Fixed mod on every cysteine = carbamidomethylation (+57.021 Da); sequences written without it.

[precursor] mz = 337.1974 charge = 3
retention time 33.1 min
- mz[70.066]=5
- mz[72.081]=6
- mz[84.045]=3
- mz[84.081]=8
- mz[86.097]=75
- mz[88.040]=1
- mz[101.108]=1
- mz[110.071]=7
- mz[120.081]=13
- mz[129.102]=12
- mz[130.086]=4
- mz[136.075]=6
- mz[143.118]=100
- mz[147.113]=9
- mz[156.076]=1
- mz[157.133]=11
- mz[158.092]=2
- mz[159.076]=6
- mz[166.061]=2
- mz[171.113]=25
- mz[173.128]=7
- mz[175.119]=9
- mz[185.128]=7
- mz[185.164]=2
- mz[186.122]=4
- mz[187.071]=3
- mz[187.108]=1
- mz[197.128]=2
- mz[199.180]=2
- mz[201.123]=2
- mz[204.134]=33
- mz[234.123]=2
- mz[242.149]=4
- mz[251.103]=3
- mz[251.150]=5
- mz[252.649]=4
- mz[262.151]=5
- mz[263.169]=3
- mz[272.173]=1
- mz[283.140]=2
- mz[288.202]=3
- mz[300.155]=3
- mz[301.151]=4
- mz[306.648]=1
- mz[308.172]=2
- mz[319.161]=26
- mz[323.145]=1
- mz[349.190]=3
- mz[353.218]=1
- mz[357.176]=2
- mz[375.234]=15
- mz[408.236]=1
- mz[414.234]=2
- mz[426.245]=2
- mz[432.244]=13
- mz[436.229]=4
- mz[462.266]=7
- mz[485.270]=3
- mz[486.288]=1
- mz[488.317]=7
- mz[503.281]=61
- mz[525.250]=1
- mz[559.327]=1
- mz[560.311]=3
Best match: HAKGQDLLK - 0.35; else other - 0.65
Matched peaks: [(86.097, "Imm-L/I"), (319.161, "b6++"), (432.244, "b8++"), (129.102, "y1-H2O+"), (147.113, "y1+"), (84.081, "Imm-K-NH3"), (488.317, "y4+"), (110.071, "Imm-H"), (130.086, "y1-NH3+"), (84.045, "Imm-Q-NH3"), (357.176, "QDL internal"), (101.108, "Imm-K"), (88.040, "Imm-D")]

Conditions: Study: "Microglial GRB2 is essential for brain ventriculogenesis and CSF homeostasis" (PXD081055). The sample material stems from Mus musculus. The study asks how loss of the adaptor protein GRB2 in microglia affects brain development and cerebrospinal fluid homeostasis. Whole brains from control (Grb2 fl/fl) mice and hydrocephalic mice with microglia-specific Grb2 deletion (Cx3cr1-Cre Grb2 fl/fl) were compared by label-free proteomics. The sample: material: whole brain; genotype: microglia-specific Grb2 knockout (Cx3cr1-Cre Grb2 fl/fl); health: hydrocephalus. Digestion: trypsin. Instrument: Q Exactive Plus (fragmentation by HCD).